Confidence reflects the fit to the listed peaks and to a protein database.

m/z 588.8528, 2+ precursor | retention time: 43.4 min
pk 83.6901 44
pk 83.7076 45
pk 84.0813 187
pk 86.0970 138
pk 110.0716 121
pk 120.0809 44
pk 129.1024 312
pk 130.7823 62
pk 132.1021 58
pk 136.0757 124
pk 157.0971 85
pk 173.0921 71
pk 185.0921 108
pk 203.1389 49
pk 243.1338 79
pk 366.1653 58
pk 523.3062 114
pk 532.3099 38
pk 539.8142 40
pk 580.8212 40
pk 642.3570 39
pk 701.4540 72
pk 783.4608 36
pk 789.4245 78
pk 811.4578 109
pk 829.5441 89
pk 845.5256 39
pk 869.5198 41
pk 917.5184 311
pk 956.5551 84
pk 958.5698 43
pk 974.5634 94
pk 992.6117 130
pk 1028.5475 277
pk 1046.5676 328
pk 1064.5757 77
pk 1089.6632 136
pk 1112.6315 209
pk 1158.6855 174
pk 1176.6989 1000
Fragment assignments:
ion	m/z
imm(K-NH3)	84.0813
imm(L/I)	86.0970
y1	132.1021
imm(Y)	136.0757
a2	157.0971
b2	185.0921
y2	203.1389
b9^2	523.3062
y6	701.4540
y7	829.5441
b7	845.5256
b8-H2O	956.5551
b8	974.5634
y8	992.6117
y9	1089.6632
parent	1176.6989
Peptide call: SPYKKLKEAL
Confidence: 99%
Mods: none
Molecular formula: C55H93N13O15
Share of listed intensity explained: 48%
Cleavages seen: 7 of 9
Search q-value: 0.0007
Protein match: Trafficking protein particle complex subunit 10 (TRAPPC10, P48553)
Neutral mass: 1175.691 Da
Order not fixed by the main ion series: K5-K7

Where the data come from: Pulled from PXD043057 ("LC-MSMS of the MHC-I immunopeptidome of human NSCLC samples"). Sample species: Homo sapiens. Sample conditions: material: lung tumor tissue; clinical group: non-small cell lung carcinoma; extract: MHC class I immunoprecipitation (W6/32), eluted peptides. Sample preparation did not include digestion with a protease. Data acquired on orbitrap.